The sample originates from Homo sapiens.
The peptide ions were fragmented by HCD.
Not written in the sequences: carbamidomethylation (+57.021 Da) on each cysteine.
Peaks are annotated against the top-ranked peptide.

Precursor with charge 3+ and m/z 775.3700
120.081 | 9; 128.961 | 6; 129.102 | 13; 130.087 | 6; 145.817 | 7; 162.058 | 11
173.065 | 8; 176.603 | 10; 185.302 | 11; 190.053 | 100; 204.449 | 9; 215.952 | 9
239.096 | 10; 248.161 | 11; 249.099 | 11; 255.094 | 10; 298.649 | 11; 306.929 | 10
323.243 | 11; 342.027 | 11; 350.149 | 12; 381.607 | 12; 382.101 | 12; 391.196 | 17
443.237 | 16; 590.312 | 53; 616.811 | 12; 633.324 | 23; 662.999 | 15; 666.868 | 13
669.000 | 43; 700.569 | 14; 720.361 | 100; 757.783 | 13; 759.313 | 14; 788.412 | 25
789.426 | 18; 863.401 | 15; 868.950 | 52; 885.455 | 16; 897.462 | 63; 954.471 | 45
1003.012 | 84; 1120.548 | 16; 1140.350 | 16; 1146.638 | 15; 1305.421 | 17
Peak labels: y_2 +TK (248.161) | y_6 (590.312) | y_8 +PT (788.412) | y_9 +P (885.455) | y_9 2+ (443.237) | y_14 2+ (720.361) | y_17 2+ +PSL (868.950) | y_18 2+ +G (897.462) | y_19 2+ +N (954.471) | y_20 2+ +P (1003.012) | y_20 3+ (669.000) | y_1-H2O (129.102) | y_1-NH3 (130.087)
Peptide call: (+43.01)-M(+15.99)EPNGPSLPRDEGPPTPSSATK
Certainty: high, 90%
PTMs: carbamylation on the N-terminus and oxidation on M1 | Elemental formula: C96H154N28O37S | Calculated monoisotopic mass: 2323.0750 Da | Protein's organism: Homo sapiens | Observed mass: 2323.088 Da | Residues the ladder does not order: M1-E2, P6-L8, P9-G13, P15-T16, P17-A20, T21-K22